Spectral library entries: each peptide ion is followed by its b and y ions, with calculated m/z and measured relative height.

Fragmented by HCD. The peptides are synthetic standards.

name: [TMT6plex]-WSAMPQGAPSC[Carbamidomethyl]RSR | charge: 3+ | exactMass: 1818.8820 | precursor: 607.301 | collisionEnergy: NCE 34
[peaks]
175.119 ... 21 = y(1)
209.630 ... 2 = y(3)^2
262.151 ... 5 = y(2)
381.687 ... 29 = y(6)^2
416.250 ... 12 = b(1)
417.206 ... 7 = y(7)^2
418.252 ... 2 = y(3)
445.717 ... 7 = y(8)^2
503.282 ... 12 = b(2)
558.272 ... 33 = y(10)^2
574.319 ... 69 = b(3)
623.793 ... 5 = y(11)^2
659.311 ... 7 = y(12)^2
702.827 ... 26 = y(13)^2
705.359 ... 100 = b(4)
762.368 ... 17 = y(6)
779.876 ... 2 = b(12)^2
823.392 ... 10 = b(13)^2
833.405 ... 45 = y(7)
890.426 ... 5 = y(8)
930.471 ... 2 = b(6)
987.492 ... 5 = b(7)
1058.529 ... 5 = b(8)

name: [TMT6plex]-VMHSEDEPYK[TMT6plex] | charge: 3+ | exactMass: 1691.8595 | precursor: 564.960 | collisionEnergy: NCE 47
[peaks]
299.173 ... 28 = b(3)^2
318.700 ... 2 = y(3)^2
329.239 ... 67 = b(1)
342.689 ... 18 = b(4)^2
376.276 ... 50 = y(1)
407.210 ... 4 = b(5)^2
460.279 ... 100 = b(2)
464.723 ... 9 = b(6)^2
539.339 ... 37 = y(2)
597.338 ... 11 = b(3)
636.392 ... 22 = y(3)
684.370 ... 3 = b(4)
765.434 ... 1 = y(4)
880.461 ... 1 = y(5)
928.440 ... 3 = b(6)

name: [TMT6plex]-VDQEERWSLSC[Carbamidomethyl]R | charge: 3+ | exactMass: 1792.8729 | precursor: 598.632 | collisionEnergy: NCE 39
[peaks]
175.119 ... 58 = y(1)
329.239 ... 25 = b(1)
335.150 ... 11 = y(2)
422.182 ... 33 = y(3)
444.266 ... 100 = b(2)
482.743 ... 32 = y(7)^2
493.759 ... 26 = b(6)^2
535.266 ... 27 = y(4)
547.264 ... 90 = y(8)^2
572.324 ... 39 = b(3)
586.799 ... 5 = b(7)^2
611.785 ... 4 = y(9)^2
622.298 ... 69 = y(5)
630.315 ... 29 = b(8)^2
675.815 ... 61 = y(10)^2
686.857 ... 16 = b(9)^2
701.367 ... 46 = b(4)
730.373 ... 17 = b(10)^2
733.328 ... 14 = y(11)^2
808.377 ... 49 = y(6)
810.388 ... 21 = b(11)^2
830.409 ... 16 = b(5)

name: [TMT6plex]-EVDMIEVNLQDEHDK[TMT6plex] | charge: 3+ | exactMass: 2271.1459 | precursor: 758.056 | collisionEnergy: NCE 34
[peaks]
314.684 ... 52 = y(3)^2
359.213 ... 22 = b(1)
376.276 ... 100 = y(1)
379.206 ... 15 = y(4)^2
436.719 ... 22 = y(5)^2
458.281 ... 11 = b(2)
491.303 ... 74 = y(2)
500.749 ... 15 = y(6)^2
557.291 ... 26 = y(7)^2
573.308 ... 59 = b(3)
614.312 ... 11 = y(8)^2
628.362 ... 56 = y(3)
663.846 ... 11 = y(9)^2
704.349 ... 93 = b(4)
728.367 ... 4 = y(10)^2
757.404 ... 30 = y(4)
817.433 ... 67 = b(5)
872.431 ... 44 = y(5)
946.475 ... 96 = b(6)
948.946 ... 7 = b(14)^2
1000.490 ... 22 = y(6)
1045.544 ... 26 = b(7)
1113.574 ... 7 = y(7)
1159.587 ... 22 = b(8)
1227.617 ... 11 = y(8)
1272.671 ... 7 = b(9)